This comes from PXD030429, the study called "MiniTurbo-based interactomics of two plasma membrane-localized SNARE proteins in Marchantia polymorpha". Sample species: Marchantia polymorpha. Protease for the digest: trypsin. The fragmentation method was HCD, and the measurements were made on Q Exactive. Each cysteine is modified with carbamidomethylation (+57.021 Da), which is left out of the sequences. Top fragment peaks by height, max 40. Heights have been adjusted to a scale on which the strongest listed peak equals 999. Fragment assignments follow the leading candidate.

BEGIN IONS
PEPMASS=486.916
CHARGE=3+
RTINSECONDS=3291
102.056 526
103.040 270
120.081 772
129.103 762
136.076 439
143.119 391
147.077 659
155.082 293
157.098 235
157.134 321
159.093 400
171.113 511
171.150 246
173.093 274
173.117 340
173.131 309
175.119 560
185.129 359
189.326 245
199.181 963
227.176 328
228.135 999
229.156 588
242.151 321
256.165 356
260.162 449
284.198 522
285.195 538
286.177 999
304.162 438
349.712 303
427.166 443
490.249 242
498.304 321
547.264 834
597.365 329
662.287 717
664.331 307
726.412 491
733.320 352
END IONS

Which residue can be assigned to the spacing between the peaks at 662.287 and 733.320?
The separation is 71.033, consistent with alanine (A) at residue mass 71.037.

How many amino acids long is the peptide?
12 residues long.

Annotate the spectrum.
175.12,y1
304.16,y2
490.25,y3
547.26,y4
662.29,y5
733.32,y6
227.18,b2
498.30,b4
597.37,b5
726.41,b6
664.33,y11-18^2
199.18,a2
102.06,E immonium
159.09,W immonium

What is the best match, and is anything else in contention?
LLRDVEADGWER
Match confidence: 0.99

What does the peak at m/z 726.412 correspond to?
You are looking at b6 at m/z 726.412, which corresponds to the first 6 residues (LLRDVE), charge 1+.

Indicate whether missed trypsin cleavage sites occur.
Cleavage was missed after R3, for a total of 1.

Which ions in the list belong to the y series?
y1, y2, y3, y4, y5 and y6.